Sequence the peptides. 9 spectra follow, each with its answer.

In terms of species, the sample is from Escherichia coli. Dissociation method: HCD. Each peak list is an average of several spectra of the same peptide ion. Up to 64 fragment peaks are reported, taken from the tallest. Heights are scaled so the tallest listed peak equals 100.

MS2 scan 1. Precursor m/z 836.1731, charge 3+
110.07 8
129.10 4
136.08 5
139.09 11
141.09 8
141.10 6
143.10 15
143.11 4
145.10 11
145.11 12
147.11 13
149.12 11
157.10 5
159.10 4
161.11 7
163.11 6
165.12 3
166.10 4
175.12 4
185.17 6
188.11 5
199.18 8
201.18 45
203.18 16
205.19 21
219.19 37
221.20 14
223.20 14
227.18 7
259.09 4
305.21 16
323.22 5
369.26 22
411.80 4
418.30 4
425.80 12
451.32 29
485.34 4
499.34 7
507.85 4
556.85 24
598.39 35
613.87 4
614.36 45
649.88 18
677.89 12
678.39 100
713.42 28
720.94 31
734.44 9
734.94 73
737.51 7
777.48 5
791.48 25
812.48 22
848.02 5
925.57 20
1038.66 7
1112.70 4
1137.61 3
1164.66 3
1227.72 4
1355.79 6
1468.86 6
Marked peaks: 451.32 is y1 +K[+304.2054]; 598.39 is y2 +F; 713.42 is y3 +D; 812.48 is y4 +V; 925.57 is y5 +L; 1038.66 is y6 +I; 737.51 is b1 +[+304.2054]-K[+304.2054]; 369.26 is b1^2+; 425.80 is b2^2+ +L; 499.34 is b3^2+ +F; 1112.70 is b4 +D; 556.85 is b4^2+; 1227.72 is b5 +D; 614.36 is b5^2+; 649.88 is b6^2+ +A; 1355.79 is b7 +G; 678.39 is b7^2+; 1468.86 is b8 +L; 734.94 is b8^2+; 791.48 is b9^2+ +I; 848.02 is b10^2+ +L; 199.18 is int. LI-28; 227.18 is int. LI; 305.21 is intact tag
Candidate peptides:
1. [+304.2054]-K[+304.2054]LFDDAGLILVDFK[+304.2054] 99%

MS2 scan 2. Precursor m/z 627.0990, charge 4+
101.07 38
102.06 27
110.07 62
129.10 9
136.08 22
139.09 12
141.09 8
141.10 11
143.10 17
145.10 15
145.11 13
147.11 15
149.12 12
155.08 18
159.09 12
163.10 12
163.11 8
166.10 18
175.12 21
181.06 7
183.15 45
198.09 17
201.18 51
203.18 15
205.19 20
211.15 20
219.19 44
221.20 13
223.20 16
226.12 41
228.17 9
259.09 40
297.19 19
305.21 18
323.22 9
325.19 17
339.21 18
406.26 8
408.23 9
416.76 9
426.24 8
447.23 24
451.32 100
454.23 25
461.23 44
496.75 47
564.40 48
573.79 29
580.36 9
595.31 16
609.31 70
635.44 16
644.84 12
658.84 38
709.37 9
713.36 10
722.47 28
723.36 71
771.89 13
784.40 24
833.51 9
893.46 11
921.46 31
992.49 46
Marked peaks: 451.32 is y1 +K[+304.2054]; 564.40 is y2 +I; 635.44 is y3 +A; 722.47 is y4 +S; 406.26 is b1 +[+304.2054]-T; 713.36 is b3 +FC[+57.0215]; 784.40 is b4 +A; 921.46 is b5 +H; 461.23 is b5^2+; 992.49 is b6 +A; 496.75 is b6^2+; 573.79 is b8^2+ +PG; 609.31 is b9^2+ +A; 658.84 is b10^2+ +V; 723.36 is b11^2+ +E; 771.89 is b12^2+ +P; 833.51 is y5-17; 416.76 is y5-18^2+; 893.46 is a5; 155.08 is int. PG; 183.15 is int. PL-28; 211.15 is int. PL; 226.12 is int. APG; 325.19 is int. PGAV; 339.21 is int. PLQ; 426.24 is int. PLQS; 454.23 is int. PGAVE; 101.07 is Q immonium; 102.06 is E immonium; 110.07 is H immonium; 305.21 is intact tag
Candidate peptides:
1. [+304.2054]-TFC[+57.0215]AHAPGAVEPLQSAIK[+304.2054] 99%

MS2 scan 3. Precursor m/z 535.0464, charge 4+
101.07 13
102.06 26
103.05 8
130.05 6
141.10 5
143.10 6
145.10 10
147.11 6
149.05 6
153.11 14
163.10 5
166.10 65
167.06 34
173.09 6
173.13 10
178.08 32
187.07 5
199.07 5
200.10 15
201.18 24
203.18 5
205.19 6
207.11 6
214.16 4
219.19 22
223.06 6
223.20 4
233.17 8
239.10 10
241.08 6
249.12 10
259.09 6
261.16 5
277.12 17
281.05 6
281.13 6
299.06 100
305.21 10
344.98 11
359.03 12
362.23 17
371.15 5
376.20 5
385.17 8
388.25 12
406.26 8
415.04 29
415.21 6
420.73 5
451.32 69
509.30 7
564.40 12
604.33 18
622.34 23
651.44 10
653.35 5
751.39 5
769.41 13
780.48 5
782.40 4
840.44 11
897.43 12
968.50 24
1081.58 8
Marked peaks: 451.32 is y1 +K[+304.2054]; 564.40 is y2 +L; 651.44 is y3 +S; 780.48 is y4 +E; 406.26 is b1 +[+304.2054]-T; 622.34 is b3 +ES; 769.41 is b4 +F; 840.44 is b5 +A; 968.50 is b6 +Q; 1081.58 is b7 +L; 604.33 is b3-18; 751.39 is b4-18; 101.07 is Q immonium; 102.06 is E immonium; 305.21 is intact tag
Candidate peptides:
1. [+304.2054]-TESFAQLFEESLK[+304.2054] 99%

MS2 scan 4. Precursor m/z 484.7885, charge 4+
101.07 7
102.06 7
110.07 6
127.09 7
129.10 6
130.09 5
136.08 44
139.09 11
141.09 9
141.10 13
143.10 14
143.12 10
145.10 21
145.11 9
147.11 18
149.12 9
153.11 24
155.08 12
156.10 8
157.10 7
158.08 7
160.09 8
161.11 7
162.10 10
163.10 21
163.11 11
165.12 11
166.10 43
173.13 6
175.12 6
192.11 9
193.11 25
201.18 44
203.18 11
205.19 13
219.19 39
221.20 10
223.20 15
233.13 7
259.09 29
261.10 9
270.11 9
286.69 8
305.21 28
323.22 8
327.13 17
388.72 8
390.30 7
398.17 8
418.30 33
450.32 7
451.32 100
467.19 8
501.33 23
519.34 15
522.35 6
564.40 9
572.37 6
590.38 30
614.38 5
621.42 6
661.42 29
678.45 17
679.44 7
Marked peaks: 451.32 is y1 +K[+304.2054]; 564.40 is y2 +L; 621.42 is y3 +G; 678.45 is y4 +G; 418.30 is b1 +[+304.2054]-L; 519.34 is b2 +T; 590.38 is b3 +A; 661.42 is b4 +A; 501.33 is b2-18; 572.37 is b3-18; 390.30 is a1; 270.11 is int. PGN[+0.9840]; 327.13 is int. PGN[+0.9840]G; 398.17 is int. PGN[+0.9840]GA; 305.21 is intact tag; 679.44 is y4 isotope
Candidate peptides:
1. [+304.2054]-LTAAPGN[+0.9840]GASIGGLK[+304.2054] 99%

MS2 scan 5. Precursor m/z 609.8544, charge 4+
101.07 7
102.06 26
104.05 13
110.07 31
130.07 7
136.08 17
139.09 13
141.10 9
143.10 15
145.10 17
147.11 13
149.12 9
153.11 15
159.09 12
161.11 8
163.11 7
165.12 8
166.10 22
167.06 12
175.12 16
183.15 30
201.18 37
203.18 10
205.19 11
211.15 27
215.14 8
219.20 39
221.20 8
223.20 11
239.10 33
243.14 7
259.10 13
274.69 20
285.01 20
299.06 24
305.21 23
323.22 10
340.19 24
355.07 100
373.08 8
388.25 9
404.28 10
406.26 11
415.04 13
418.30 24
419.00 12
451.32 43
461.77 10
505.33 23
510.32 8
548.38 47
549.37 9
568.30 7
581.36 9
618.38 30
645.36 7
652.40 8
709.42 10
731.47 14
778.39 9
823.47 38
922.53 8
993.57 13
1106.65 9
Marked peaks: 451.32 is y1 +K[+304.2054]; 548.38 is y2 +P; 274.69 is y2^2+; 406.26 is b1 +[+304.2054]-T; 505.33 is b2 +V; 652.40 is b3 +F; 709.42 is b4 +G; 823.47 is b5 +N; 922.53 is b6 +V; 993.57 is b7 +A; 1106.65 is b8 +L; 340.19 is int. PLE; 568.30 is int. PLELD; 102.06 is E immonium; 305.21 is intact tag
Candidate peptides:
1. [+304.2054]-TVFGNVALPLELDNTPK[+304.2054] 99%

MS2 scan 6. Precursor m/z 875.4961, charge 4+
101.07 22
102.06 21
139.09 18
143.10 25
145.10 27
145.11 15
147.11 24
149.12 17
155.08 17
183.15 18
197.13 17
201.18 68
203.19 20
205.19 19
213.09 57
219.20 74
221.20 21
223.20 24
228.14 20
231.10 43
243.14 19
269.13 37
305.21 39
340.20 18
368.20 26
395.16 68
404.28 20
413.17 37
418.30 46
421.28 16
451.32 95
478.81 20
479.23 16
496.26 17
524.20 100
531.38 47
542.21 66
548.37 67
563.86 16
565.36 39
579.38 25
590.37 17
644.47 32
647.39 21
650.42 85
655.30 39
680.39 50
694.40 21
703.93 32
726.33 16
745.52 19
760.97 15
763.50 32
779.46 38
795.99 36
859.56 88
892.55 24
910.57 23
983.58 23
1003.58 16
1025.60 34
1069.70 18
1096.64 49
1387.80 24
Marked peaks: 451.32 is y1 +K[+304.2054]; 565.36 is y2 +N; 680.39 is y3 +D; 779.46 is y4 +V; 892.55 is y5 +L; 1387.80 is y10; 694.40 is y10^2+; 418.30 is b1 +[+304.2054]-L; 531.38 is b2 +L; 644.47 is b3 +L; 745.52 is b4 +T; 859.56 is b5 +N; 1069.70 is b7 +PL; 1003.58 is y6-17; 269.13 is int. PGN; 368.20 is int. PGNV; 496.26 is int. PGNVQ; 101.07 is Q immonium; 102.06 is E immonium; 305.21 is intact tag
Candidate peptides:
1. [+304.2054]-LLLTNPLGSTELELNAQPGNVQLVDNK[+304.2054] 90%

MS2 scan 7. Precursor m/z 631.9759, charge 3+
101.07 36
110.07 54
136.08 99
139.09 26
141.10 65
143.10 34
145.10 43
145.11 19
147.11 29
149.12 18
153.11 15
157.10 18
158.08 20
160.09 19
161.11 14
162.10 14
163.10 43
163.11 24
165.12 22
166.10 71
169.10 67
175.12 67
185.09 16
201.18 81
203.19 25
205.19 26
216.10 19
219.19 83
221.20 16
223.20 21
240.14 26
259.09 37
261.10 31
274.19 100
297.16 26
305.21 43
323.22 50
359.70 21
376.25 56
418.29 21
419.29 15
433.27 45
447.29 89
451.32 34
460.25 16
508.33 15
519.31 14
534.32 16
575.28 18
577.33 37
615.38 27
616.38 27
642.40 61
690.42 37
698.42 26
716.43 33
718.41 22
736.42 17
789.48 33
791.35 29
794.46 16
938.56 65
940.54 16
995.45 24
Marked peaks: 175.12 is y1 +R; 274.19 is y2 +V; 460.25 is y4 +AD; 575.28 is y5 +D; 791.35 is y7 +SE; 995.45 is y9 +GF; 433.27 is b1 +[+304.2054]-Q; 534.32 is b2 +T; 736.42 is b4 +TT; 718.41 is b4-18; 101.07 is Q immonium; 136.08 is Y immonium; 305.21 is intact tag
Candidate peptides:
1. [+304.2054]-QTTTYGFSEDADVR 99%

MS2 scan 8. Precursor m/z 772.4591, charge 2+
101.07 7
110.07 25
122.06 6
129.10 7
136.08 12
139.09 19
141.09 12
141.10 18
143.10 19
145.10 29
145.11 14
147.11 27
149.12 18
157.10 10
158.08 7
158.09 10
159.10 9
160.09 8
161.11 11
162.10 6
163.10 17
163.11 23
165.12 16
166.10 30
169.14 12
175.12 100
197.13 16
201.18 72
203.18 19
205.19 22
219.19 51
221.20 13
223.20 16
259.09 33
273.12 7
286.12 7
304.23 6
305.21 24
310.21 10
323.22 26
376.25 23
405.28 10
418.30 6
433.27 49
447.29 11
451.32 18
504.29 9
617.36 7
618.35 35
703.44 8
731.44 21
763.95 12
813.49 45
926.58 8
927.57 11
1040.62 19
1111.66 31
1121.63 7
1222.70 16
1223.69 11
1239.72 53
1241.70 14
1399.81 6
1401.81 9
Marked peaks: 175.12 is y1 +R; 617.36 is y5; 813.49 is y7 +PV; 926.58 is y8 +I; 1111.66 is y10 +AN; 433.27 is b1 +[+304.2054]-Q; 504.29 is b2 +A; 618.35 is b3 +N; 731.44 is b4 +I; 927.57 is b6 +PV; 1040.62 is b7 +I; 158.09 is y1-17; 273.12 is y2-17; 405.28 is a1; 703.44 is a4; 763.95 is prec-17^2+; 310.21 is int. IPV; 101.07 is Q immonium; 305.21 is intact tag
Candidate peptides:
1. [+304.2054]-QANIPVITLDR 99%

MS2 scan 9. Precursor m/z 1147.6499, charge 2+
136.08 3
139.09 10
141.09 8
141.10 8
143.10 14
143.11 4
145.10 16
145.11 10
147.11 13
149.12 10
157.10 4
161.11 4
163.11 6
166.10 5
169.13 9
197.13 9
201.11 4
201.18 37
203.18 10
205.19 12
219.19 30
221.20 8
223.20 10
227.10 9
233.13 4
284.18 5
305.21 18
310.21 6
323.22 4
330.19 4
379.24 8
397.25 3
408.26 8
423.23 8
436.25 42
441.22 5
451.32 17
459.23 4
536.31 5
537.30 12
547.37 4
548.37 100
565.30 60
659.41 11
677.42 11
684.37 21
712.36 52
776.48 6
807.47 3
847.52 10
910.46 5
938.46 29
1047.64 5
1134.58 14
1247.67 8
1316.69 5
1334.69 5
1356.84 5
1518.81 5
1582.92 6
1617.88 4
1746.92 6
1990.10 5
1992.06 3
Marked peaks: 451.32 is y1 +K[+304.2054]; 548.37 is y2 +P; 677.42 is y3 +E; 776.48 is y4 +V; 847.52 is y5 +A; 1047.64 is y7 +SI; 1356.84 is y10 +PVI; 1582.92 is y12 +PE; 436.25 is b1 +[+304.2054]-M; 565.30 is b2 +E; 712.36 is b3 +F; 938.46 is b5 +PE; 1134.58 is b7 +PV; 1247.67 is b8 +I; 1334.69 is b9 +S; 1518.81 is b11 +IA; 1617.88 is b12 +V; 1746.92 is b13 +E; 659.41 is y3-18; 1316.69 is b9-18; 408.26 is a1; 537.30 is a2; 684.37 is a3; 910.46 is a5; 169.13 is int. PV-28; 197.13 is int. PV; 227.10 is int. PE; 310.21 is int. PVI; 397.25 is int. PVIS; 423.23 is int. PEPV; 536.31 is int. PEPVI; 305.21 is intact tag
Candidate peptides:
1. [+304.2054]-MEFPEPVISIAVEPK[+304.2054] 99%